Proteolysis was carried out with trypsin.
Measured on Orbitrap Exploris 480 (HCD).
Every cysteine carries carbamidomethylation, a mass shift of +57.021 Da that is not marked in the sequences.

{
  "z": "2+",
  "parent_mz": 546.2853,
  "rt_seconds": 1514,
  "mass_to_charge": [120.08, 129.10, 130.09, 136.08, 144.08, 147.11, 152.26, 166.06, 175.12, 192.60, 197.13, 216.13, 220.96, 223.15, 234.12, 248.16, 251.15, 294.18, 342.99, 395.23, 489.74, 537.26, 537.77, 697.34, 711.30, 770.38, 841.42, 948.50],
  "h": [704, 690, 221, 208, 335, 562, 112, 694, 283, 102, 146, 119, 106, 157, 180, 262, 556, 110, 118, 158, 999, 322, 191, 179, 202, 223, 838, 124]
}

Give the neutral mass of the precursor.
1090.556 Da, the result of (m/z minus 1.00728) times 2.

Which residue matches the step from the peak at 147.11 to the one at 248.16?
Between the peaks lies a gap of 101.05, matching threonine (T), for which the residue mass is 101.05.

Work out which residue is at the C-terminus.
Lysine (K)

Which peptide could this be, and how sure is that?
IHANNFFTK
Probability: 99%

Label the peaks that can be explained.
120.08,imm F
129.10,y1-H2O
130.09,y1-NH3
147.11,y1
223.15,a2
248.16,y2
251.15,b2
395.23,y3
489.74,y8^2
537.77,precursor-NH3^2
697.34,b6
770.38,y6
841.42,y7

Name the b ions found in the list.
b2 and b6.

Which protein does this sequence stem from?
Vacuolar protein sorting-associated protein 8 central domain-containing protein (vps-8, A3QMB3), residues 321 to 329.

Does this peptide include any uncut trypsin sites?
The peptide contains none.

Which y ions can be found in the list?
y1, y2, y3, y6, y7 and y8.